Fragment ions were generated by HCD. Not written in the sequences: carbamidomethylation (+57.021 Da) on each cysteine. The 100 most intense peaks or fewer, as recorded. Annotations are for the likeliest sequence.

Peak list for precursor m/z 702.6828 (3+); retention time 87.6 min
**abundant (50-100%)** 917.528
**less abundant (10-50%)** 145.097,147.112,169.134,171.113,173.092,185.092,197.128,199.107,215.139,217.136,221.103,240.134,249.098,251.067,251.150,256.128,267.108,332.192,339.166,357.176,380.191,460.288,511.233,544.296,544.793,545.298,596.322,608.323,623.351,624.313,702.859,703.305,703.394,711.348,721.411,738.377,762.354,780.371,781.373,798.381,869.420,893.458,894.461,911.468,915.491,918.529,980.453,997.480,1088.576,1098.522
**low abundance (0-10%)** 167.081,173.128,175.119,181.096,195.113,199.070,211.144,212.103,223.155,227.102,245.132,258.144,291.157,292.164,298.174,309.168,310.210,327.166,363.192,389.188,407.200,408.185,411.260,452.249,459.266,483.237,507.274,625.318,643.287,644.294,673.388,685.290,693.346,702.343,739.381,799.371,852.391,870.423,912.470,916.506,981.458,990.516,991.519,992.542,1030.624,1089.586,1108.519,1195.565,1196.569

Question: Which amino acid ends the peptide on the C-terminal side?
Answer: Lysine, K.

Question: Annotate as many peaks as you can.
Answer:
147.112 y_1
332.192 y_3
460.288 y_4
623.351 y_5
738.377 y_6
869.420 y_7
997.480 y_8
1098.522 y_9
1195.565 y_10
245.132 b_2
511.233 b_4
624.313 b_5
711.348 b_6
798.381 b_7
911.468 b_8
258.144 y_2-NH3
852.391 y_7-NH3
693.346 b_6-H2O
780.371 b_7-H2O
893.458 b_8-H2O
990.516 b_9-H2O
217.136 a_2
483.237 a_4
596.322 a_5
298.174 int. SLP
327.166 int. PTQ
380.191 int. LEH
625.318 b_5 13C
739.381 y_6 13C
781.373 b_7-H2O 13C
870.423 y_7 13C
894.461 b_8-H2O 13C
912.470 b_8 13C
1196.569 y_10 13C

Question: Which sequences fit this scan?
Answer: MLEHLSSLPTQMDYKGQK (very high)

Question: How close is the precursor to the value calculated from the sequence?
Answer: Calculated m/z: 702.6835; error: -0.9 ppm.

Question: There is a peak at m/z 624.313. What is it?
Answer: It is b_5 at m/z 624.313: the first 5 residues (MLEHL), charge 1+.

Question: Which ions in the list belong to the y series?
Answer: y1, y3, y4, y5, y6, y7, y8, y9 and y10.